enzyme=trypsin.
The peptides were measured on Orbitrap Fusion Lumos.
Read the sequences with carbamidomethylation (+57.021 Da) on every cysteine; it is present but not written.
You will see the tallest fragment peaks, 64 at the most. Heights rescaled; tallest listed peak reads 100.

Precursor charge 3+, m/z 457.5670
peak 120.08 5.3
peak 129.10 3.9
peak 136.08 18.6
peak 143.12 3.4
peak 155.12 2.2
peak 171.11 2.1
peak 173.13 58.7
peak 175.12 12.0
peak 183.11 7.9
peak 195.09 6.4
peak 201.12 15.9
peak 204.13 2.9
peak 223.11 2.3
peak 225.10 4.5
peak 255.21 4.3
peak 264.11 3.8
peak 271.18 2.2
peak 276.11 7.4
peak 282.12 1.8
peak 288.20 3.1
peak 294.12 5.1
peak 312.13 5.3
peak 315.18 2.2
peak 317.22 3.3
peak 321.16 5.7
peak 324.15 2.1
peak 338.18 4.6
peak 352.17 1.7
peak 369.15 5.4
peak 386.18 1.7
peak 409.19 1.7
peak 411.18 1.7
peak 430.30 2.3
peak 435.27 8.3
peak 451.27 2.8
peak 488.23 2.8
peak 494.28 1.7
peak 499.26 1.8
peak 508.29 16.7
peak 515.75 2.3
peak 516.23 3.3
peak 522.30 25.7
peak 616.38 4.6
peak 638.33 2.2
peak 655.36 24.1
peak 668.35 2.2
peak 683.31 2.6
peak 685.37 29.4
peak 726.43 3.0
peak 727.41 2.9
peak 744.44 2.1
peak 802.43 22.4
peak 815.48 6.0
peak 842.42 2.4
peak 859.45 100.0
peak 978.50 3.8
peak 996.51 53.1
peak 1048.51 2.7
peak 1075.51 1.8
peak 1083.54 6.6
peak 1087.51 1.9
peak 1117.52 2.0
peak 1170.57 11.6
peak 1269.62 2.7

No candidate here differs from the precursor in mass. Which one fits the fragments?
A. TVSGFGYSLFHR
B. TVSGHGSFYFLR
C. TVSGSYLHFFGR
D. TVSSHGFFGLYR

Final answer: D, TVSSHGFFGLYR. Series b and y, matched ions: 5 for A, 7 for B, 5 for C and 11 for D.

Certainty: firm, 99%
Fragment ions:
* 175.12 = y1
* 338.18 = y2
* 451.27 = y3
* 508.29 = y4
* 655.36 = y5
* 802.43 = y6
* 859.45 = y7
* 996.51 = y8
* 1083.54 = y9
* 1170.57 = y10
* 201.12 = b2
* 321.16 = y2-NH3
* 638.33 = y5-NH3
* 842.42 = y7-NH3
* 183.11 = b2-H2O
* 173.13 = a2
* 143.12 = internal-GL-CO
* 171.11 = internal-GL
* 195.09 = internal-HG
* 225.10 = internal-SH
* 264.11 = internal-SHG-H2O
* 282.12 = internal-SHG
* 294.12 = internal-SSH-H2O
* 312.13 = internal-SSH
* 352.17 = internal-GFF
* 369.15 = internal-SSHG
* 409.19 = internal-GFFG
* 136.08 = immonium Y